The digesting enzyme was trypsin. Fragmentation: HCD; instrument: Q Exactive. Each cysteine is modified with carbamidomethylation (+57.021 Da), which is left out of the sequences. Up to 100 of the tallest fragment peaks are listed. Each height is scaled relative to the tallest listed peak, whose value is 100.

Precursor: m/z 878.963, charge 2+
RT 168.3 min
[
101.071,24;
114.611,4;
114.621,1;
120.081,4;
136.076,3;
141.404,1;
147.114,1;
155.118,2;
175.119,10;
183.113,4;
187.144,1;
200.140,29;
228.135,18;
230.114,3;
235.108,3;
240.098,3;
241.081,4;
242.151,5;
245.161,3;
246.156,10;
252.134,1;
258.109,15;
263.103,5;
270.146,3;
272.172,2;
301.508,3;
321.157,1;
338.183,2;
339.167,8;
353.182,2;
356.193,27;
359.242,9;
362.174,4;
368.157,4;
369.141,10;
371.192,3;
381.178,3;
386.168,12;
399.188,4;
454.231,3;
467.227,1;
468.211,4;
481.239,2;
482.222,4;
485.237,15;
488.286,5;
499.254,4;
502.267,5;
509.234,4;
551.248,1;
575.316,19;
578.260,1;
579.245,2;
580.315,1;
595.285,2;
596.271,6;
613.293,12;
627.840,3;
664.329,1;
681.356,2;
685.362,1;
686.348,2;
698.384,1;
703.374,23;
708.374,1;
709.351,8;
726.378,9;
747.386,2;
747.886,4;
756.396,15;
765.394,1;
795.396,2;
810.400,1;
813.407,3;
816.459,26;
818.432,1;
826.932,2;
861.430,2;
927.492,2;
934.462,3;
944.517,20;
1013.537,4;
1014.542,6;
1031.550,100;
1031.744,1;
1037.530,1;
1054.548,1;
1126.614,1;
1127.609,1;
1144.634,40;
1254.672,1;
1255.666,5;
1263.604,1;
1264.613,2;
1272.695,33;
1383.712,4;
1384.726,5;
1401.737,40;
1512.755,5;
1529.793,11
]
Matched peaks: 175.119 y1 +R, 246.156 y2 +A, 359.242 y3 +L, 488.286 y4 +E, 575.316 y5 +S, 703.374 y6 +Q, 816.459 y7 +L, 944.517 y8 +Q, 1031.550 y9 +S, 1144.634 y10 +I, 1272.695 y11 +Q, 1401.737 y12 +E, 1529.793 y13 +Q, 765.394 y13^2, 228.135 b2 +NL, 356.193 b3 +Q, 485.237 b4 +E, 613.293 b5 +Q, 726.378 b6 +I, 813.407 b7 +S, 1054.548 b9 +QL, 685.362 y6-H2O, 686.348 y6-NH3, 927.492 y8-NH3, 1013.537 y9-H2O, 1126.614 y10-H2O, 1127.609 y10-NH3, 1254.672 y11-H2O, 1255.666 y11-NH3, 627.840 y11-H2O^2, 1512.755 y13-NH3, 756.396 y13-H2O^2, 338.183 b3-H2O, 339.167 b3-NH3, 467.227 b4-H2O, 468.211 b4-NH3, 595.285 b5-H2O, 596.271 b5-NH3, 708.374 b6-H2O, 709.351 b6-NH3, 795.396 b7-H2O, 1037.530 b9-NH3, 200.140 a2, 698.384 a6, 230.114 internal QE-CO, 240.098 internal QE-H2O, 242.151 internal LQ, 258.109 internal QE, 353.182 internal LQE-H2O, 368.157 internal QEQ-H2O, 371.192 internal LQE, 386.168 internal QEQ, 499.254 internal LQEQ, 101.071 imm Q
Match: NLQEQISQLQSELAR
Match confidence: 0.99
Mods: none | Cleavages seen: 13 of 14 | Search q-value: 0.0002 | Observed mass: 1755.911 Da | Order not shown by the fragments: N1-L2